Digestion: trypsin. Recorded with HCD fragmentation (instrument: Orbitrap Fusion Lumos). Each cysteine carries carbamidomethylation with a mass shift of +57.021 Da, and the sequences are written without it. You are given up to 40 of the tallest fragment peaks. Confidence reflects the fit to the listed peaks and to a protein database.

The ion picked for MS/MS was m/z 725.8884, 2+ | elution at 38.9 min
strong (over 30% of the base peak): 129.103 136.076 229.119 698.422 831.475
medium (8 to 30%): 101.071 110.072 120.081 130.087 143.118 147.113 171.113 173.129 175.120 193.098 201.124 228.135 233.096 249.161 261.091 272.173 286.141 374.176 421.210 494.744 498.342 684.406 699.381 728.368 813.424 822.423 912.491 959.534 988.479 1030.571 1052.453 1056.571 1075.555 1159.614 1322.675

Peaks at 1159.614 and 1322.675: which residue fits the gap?
Gap 163.061: tyrosine (Y), residue mass 163.063.

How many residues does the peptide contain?
12 amino acid residues.

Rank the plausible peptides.
* KYEAQFGEILPR (0.99)

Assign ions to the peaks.
immonium Y at 136.076, y7 at 831.475, y1 at 175.120, y9 at 1030.571, y10 at 1159.614, y6 at 684.406, immonium F at 120.081, y8 at 959.534, y2 at 272.173, y11 at 1322.675, immonium Q at 101.071, y4 at 498.342, b3 at 421.210